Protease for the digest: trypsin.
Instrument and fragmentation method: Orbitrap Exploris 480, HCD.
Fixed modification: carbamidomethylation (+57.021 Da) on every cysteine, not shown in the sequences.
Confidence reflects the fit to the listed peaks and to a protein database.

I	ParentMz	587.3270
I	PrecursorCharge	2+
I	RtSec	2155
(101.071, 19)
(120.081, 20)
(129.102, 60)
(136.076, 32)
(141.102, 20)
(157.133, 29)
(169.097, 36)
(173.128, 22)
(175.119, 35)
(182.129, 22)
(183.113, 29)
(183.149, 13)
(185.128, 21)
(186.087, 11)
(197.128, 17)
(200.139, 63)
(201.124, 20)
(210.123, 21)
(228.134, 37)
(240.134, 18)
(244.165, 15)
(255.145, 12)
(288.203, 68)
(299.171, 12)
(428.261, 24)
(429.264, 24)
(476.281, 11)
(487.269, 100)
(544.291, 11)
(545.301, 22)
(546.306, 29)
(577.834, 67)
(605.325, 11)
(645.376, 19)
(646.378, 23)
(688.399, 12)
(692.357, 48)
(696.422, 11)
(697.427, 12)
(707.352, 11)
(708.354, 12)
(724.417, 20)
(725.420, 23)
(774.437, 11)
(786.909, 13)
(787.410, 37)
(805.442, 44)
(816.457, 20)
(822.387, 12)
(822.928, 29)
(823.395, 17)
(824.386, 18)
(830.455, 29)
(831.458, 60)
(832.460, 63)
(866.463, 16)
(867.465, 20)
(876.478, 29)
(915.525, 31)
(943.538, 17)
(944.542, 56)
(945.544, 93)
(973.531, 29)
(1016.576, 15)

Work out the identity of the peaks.
* 175.119 = y1
* 476.281 = y4
* 605.325 = y5
* 692.357 = y6
* 805.442 = y7
* 876.478 = y8
* 973.531 = y9
* 487.269 = y9^2+
* 201.124 = b2
* 183.113 = b2-18
* 173.128 = a2

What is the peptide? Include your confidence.
  LSPALSELSTR, probability 99%

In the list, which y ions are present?
y1, y4, y5, y6, y7, y8 and y9.

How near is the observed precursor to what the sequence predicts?
By calculation the m/z is 587.3273, which means an error of -0.6 ppm.